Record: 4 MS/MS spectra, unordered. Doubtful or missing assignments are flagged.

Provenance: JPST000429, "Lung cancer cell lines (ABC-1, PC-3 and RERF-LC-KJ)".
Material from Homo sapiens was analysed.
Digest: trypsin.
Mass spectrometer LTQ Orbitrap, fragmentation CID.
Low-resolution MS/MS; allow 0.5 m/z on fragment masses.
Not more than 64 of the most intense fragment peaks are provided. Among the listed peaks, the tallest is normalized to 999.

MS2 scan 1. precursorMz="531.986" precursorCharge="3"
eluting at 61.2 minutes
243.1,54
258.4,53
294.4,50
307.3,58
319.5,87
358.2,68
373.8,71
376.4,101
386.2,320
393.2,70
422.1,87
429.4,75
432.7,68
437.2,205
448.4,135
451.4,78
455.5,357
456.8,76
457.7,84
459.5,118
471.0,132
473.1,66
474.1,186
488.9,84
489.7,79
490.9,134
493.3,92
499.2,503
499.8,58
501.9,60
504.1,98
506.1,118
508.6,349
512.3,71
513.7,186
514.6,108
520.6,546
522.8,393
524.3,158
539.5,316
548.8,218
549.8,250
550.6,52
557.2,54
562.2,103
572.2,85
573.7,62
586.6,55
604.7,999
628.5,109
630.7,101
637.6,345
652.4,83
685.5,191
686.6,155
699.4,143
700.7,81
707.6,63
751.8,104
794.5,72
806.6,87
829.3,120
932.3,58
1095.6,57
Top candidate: KSENLLPITVLPNR (confidence 90%)
Matched intensity: 35%
Source protein: Exophilin-5 (EXPH5, Q8NEV8)
Protein's organism: Homo sapiens
Ions assigned: b11++ 604.7, y4 or b9++ 499.2, y8++ 455.5, y3 386.2, b10-H2O++ 539.5, b10++ 548.8, b6 685.5, y6 699.4, b8++ 448.4, b5 572.2, y7-H2O 794.5, b10 1095.6

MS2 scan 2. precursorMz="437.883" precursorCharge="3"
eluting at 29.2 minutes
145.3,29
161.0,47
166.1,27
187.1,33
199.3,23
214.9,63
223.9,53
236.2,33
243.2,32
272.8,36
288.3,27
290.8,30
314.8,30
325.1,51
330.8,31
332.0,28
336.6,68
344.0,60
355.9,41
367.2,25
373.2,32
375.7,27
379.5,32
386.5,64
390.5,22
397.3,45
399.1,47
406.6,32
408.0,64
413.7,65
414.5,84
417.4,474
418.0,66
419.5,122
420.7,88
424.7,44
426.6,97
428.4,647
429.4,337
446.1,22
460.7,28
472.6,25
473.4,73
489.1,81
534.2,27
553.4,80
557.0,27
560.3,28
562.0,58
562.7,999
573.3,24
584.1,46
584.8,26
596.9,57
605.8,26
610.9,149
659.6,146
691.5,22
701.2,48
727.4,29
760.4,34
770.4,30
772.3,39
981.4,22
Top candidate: TSFSQISDDRR (confidence 90%)
Matched intensity: 22%
Source protein: Exophilin-5 (EXPH5, Q8NEV8)
Protein's organism: Homo sapiens
Ions assigned: y9++ 562.7, y8++ 489.1, y10++ 605.8, y3 446.1, b9 981.4

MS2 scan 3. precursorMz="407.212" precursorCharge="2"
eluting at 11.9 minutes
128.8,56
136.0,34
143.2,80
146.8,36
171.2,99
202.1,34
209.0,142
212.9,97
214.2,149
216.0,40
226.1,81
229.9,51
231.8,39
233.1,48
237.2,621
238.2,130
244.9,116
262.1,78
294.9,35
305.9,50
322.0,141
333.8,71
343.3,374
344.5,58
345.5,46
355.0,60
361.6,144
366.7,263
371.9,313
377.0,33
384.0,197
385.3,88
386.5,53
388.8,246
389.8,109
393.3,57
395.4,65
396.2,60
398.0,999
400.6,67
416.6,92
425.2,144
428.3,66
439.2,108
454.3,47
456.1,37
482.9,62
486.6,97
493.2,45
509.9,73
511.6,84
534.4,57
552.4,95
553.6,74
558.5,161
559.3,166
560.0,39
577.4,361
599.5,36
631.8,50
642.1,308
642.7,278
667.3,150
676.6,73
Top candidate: HVESVDK (confidence 98%)
Matched intensity: 31%
Source protein: Protein scribble homolog (SCRIB, Q14160)
Protein's organism: Homo sapiens
Ions assigned: prec-H2O++ 398.0, b2 237.2, y5 577.4, b6 667.3, a2 209.0, b5 552.4, y2 262.1, b5-H2O 534.4

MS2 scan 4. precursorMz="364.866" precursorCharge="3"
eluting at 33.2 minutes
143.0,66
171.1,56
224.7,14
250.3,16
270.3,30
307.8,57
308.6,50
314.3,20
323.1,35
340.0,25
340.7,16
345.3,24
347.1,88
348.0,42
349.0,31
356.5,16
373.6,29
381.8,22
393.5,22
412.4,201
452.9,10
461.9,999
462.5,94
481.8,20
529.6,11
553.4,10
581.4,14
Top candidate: AVVTAATMSNK (confidence 80%)
Ions assigned: y9++ 461.9, y8++ 412.4, a2 143.0, b7++ 307.8, b2 171.1, b3 270.3